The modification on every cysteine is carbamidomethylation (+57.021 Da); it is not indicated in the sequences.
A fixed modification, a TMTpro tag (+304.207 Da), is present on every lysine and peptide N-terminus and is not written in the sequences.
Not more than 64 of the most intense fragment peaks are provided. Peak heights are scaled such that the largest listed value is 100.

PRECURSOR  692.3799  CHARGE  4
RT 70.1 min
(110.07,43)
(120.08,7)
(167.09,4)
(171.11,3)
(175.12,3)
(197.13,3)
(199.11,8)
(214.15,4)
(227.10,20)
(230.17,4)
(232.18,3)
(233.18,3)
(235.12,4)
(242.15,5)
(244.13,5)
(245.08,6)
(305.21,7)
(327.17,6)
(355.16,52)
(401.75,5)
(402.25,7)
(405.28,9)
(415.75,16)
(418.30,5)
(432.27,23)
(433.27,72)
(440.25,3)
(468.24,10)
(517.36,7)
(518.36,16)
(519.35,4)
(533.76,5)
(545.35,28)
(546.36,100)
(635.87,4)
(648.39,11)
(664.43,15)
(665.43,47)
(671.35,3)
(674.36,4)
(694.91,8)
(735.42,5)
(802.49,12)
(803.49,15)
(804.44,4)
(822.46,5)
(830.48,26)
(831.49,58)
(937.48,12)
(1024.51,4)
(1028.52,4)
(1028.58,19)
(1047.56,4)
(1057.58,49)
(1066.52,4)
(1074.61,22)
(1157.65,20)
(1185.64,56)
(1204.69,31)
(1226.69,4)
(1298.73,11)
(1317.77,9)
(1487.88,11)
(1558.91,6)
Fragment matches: 175.12 (y1+); 1204.69 (y7+); 1317.77 (y8+); 694.91 (y9++); 1487.88 (y10+); 1558.91 (y11+); 418.30 (b1+); 519.35 (b2+); 648.39 (b3+); 735.42 (b4+); 822.46 (b5+); 937.48 (b6+); 1066.52 (b7+); 804.44 (b5-H2O+); 305.21 (cleaved tag)
Peptide: LTESSDEAAAVALPEEELKR
Confidence in the match: 90%
PTMs: only the fixed ones
Formula: C107[13C]14H202N26[15N]4O42
Theoretical neutral mass: 2765.4944 Da
Mass error: -1.4 ppm
Intensity explained: 13%
Organism: Rattus norvegicus
Observed mass: 2765.490 Da
Order not shown by the fragments: P14-K19

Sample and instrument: Material from Rattus norvegicus was analysed. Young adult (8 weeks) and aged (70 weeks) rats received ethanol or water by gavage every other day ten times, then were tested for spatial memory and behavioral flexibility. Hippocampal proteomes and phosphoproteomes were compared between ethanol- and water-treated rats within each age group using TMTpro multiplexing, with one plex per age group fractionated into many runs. Sample conditions: material: hippocampus; time: aged (70 weeks old at start); tmt mix: ethanol gavage and water gavage rats; fraction: 14. For digestion, trypsin was used. The data come from Q Exactive HF.